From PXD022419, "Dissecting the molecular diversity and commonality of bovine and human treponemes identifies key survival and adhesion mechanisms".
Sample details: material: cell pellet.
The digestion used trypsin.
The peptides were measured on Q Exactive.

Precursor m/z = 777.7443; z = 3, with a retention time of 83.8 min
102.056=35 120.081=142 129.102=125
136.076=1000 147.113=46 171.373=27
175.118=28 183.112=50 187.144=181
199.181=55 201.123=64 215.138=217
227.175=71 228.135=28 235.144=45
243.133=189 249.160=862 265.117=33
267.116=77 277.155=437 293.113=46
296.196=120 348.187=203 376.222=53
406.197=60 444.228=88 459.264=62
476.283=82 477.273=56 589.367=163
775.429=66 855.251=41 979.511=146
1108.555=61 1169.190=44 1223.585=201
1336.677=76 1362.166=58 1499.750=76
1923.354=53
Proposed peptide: IYVTILEYLDEGFADLKGGSK (confidence 99%)
Chemical formula: C108H167N23O34; Calculated mass: 2330.2046 Da; Intensity explained: 89%; Backbone bonds with an ion: 13 of 20; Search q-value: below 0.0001; Neutral mass: 2330.211 Da
Fragment assignments:
immonium E	102.056
immonium F	120.081
y1-H2O	129.102
immonium Y	136.076
y1	147.113
int. VT-H2O	183.112
int. TI-CO	187.144
int. IL-CO	199.181
int. VT	201.123
int. TI	215.138
int. IL	227.175
int. LE	243.133
a2	249.160
int. EY-CO	265.117
b2	277.155
int. EY	293.113
y4	348.187
b3	376.222
int. LEY	406.197
b4-H2O	459.264
y5	476.283
b4	477.273
y6	589.367
y8	775.429
y10	979.511
y11	1108.555
y12	1223.585
y13	1336.677
y14	1499.750